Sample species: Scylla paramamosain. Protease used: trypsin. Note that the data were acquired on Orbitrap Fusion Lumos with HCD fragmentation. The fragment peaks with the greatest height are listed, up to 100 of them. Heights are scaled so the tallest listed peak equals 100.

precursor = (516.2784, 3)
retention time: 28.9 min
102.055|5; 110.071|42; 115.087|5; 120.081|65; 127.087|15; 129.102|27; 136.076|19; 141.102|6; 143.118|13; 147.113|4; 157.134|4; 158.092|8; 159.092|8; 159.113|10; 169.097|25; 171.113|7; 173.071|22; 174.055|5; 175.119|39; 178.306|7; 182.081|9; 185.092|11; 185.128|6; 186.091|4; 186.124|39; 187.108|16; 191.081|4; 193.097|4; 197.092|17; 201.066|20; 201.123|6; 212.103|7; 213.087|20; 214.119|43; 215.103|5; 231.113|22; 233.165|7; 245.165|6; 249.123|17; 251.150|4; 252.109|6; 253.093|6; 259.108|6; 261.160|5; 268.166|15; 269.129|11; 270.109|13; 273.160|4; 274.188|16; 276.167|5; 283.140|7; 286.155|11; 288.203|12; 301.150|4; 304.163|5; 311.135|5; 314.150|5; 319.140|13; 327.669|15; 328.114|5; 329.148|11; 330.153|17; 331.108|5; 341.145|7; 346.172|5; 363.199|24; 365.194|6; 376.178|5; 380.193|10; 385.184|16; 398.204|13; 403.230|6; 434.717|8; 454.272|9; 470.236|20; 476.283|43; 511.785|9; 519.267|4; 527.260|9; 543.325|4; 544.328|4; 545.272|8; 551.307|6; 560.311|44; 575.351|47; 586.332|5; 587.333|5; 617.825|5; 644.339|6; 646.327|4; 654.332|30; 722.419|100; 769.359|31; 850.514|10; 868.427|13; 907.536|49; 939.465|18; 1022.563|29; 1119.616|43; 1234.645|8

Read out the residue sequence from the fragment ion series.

Charge 3+ and m/z 516.2784 put the neutral mass of the precursor at 1545.813 Da.

With water plus a proton (19.018) as the starting point, the y ladder from the C-terminus reads:
y1 175.119: +156.101 = R
y2 276.167: +101.048 = T
y3 363.199: +87.032 = S
y4 476.283: +113.084 = L/I
y5 575.351: +99.068 = V
y6 722.419: +147.068 = F
y7 850.514: +128.095 = K
y8 907.536: +57.022 = G
y9 1022.563: +115.027 = D
y10 1119.616: +97.053 = P
y11 1234.645: +115.029 = D
Mass difference, last y ion to MH+: 312.18 = a gap, not read here

Partial sequence: [312.18]DPDGKFVLSTR. L = Leu or Ile.

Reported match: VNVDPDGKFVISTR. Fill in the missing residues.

The gap of 312.18 is VNV, calculated 312.180.
Calculated mass 1545.815 Da; observed 1545.813 Da.

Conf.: 0.99
Interpreted peaks: 175.119 y_1 | 276.167 y_2 | 363.199 y_3 | 476.283 y_4 | 575.351 y_5 | 722.419 y_6 | 850.514 y_7 | 907.536 y_8 | 454.272 y_8^2+ | 1022.563 y_9 | 511.785 y_9^2+ | 1119.616 y_10 | 560.311 y_10^2+ | 1234.645 y_11 | 617.825 y_11^2+ | 214.119 b_2 | 158.092 y_1-17 | 346.172 y_3-17 | 551.307 y_10-18^2+ | 197.092 b_2-17 | 186.124 a_2 | 185.092 int(DP-28) | 187.108 int(VD-28) | 201.123 int(IS) | 213.087 int(DP) | 215.103 int(VD) | 270.109 int(PDG) | 301.150 int(DGK) | 328.114 int(DPD) | 329.148 int(NVD) | 398.204 int(PDGK) | 545.272 int(PDGKF) | 644.339 int(PDGKFV) | 120.081 immonium F